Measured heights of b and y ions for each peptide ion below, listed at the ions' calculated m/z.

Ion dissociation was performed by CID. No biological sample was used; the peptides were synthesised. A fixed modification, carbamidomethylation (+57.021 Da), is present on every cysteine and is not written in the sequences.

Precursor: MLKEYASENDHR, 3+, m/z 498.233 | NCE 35
156.593 (2) "y2^2"
175.119 (5) "y1"
245.132 (8) "b2"
271.128 (9) "y4^2"
312.178 (23) "y2"
333.170 (2) "b5^2"
335.649 (4) "y5^2"
368.689 (4) "b6^2"
373.227 (2) "b3"
379.165 (15) "y6^2"
412.205 (4) "b7^2"
414.683 (8) "y7^2"
427.205 (6) "y3"
476.726 (14) "b8^2"
533.747 (4) "b9^2"
541.248 (24) "y4"
560.736 (15) "y9^2"
591.261 (3) "b10^2"
624.784 (100) "y10^2"
659.790 (6) "b11^2"
665.333 (4) "b5"
670.290 (10) "y5"
681.326 (38) "y11^2"
736.370 (10) "b6"
757.322 (12) "y6"
823.402 (4) "b7"
828.359 (2) "y7"
952.444 (2) "b8"
991.423 (2) "y8"
1181.514 (3) "b10"

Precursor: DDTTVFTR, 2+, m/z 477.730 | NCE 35
175.119 (4) "y1"
231.061 (13) "b2"
276.167 (12) "y2"
332.109 (14) "b3"
362.703 (7) "y6^2"
420.217 (1) "y7^2"
423.235 (100) "y3"
433.157 (15) "b4"
522.303 (46) "y4"
532.225 (29) "b5"
623.351 (30) "y5"
679.293 (6) "b6"
724.399 (30) "y6"
780.341 (3) "b7"

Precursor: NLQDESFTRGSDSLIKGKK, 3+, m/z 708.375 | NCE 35
228.134 (3) "b2"
332.229 (2) "y3"
356.193 (4) "b3"
387.266 (4) "y7^2"
460.324 (1) "y4"
471.220 (2) "b4"
546.259 (2) "b9^2"
573.408 (4) "y5"
574.770 (2) "b10^2"
594.857 (4) "y11^2"
600.262 (2) "b5"
618.286 (1) "b11^2"
645.380 (7) "y12^2"
675.800 (5) "b12^2"
686.492 (6) "y6"
687.294 (22) "b6"
718.915 (4) "y13^2"
762.431 (16) "y14^2"
773.524 (6) "y7"
775.858 (2) "b14^2"
826.952 (21) "y15^2"
832.400 (2) "b15^2"
884.465 (65) "y16^2"
888.551 (3) "y8"
896.447 (1) "b16^2"
924.958 (2) "b17^2"
948.495 (100) "y17^2"
989.005 (22) "b18^2"
1005.037 (1) "y18^2"
1032.605 (2) "y10"
1350.592 (2) "b12"

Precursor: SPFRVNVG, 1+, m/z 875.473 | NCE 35
332.160 (7) "b3"
388.219 (2) "y4"
488.262 (69) "b4"
544.320 (44) "y5"
587.330 (19) "b5"
691.389 (47) "y6"
701.373 (45) "b6"
788.441 (18) "y7"
800.441 (100) "b7"

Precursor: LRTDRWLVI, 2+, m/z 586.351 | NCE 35
231.170 (3) "y2"
270.192 (3) "b2"
321.688 (6) "b5^2"
371.240 (1) "b3"
414.727 (6) "b6^2"
471.269 (14) "b7^2"
486.267 (24) "b4"
520.804 (29) "b8^2"
530.334 (100) "y4"
642.368 (3) "b5"
686.435 (24) "y5"
801.462 (3) "y6"
902.509 (11) "y7"

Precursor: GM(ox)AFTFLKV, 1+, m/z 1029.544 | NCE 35
359.265 (6) "y3"
423.170 (3) "b4"
506.334 (25) "y4"
524.217 (4) "b5"
607.381 (38) "y5"
671.286 (14) "b6"
754.450 (13) "y6"
784.370 (48) "b7"
825.487 (12) "y7"
912.465 (100) "b8"

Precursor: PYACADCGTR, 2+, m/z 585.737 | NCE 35
175.119 (3) "y1"
261.123 (28) "b2"
276.167 (1) "y2"
332.160 (19) "b3"
333.188 (8) "y3"
420.160 (9) "y7^2"
455.679 (3) "y8^2"
492.191 (17) "b4"
493.219 (53) "y4"
537.211 (9) "y9^2"
563.228 (26) "b5"
608.246 (40) "y5"
678.255 (29) "b6"
679.283 (37) "y6"
838.286 (3) "b7"
839.313 (47) "y7"
895.307 (2) "b8"
910.351 (100) "y8"
996.355 (2) "b9"
1073.414 (13) "y9"

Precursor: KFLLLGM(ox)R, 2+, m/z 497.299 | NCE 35
175.119 (2) "y1"
276.171 (12) "b2"
322.154 (2) "y2"
379.176 (27) "y3"
389.255 (10) "b3"
433.252 (5) "y7^2"
492.260 (18) "y4"
502.339 (4) "b4"
605.344 (39) "y5"
615.423 (18) "b5"
672.444 (1) "b6"
718.428 (68) "y6"
819.480 (2) "b7"
865.496 (100) "y7"

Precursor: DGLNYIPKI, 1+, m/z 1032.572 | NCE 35
357.250 (80) "y3"
400.183 (8) "b4"
470.334 (19) "y4"
563.246 (83) "b5"
633.397 (10) "y5"
676.330 (56) "b6"
747.440 (8) "y6"
773.383 (6) "b7"
860.524 (1) "y7"
901.478 (13) "b8"
917.545 (100) "y8"

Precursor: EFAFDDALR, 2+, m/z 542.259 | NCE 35
175.119 (12) "y1"
277.118 (6) "b2"
288.203 (12) "y2"
348.155 (4) "b3"
359.240 (10) "y3"
368.685 (5) "y6^2"
404.203 (26) "y7^2"
474.267 (28) "y4"
477.738 (46) "y8^2"
495.224 (4) "b4"
589.294 (100) "y5"
610.251 (2) "b5"
736.362 (40) "y6"
807.400 (22) "y7"
909.399 (2) "b8"
954.468 (1) "y8"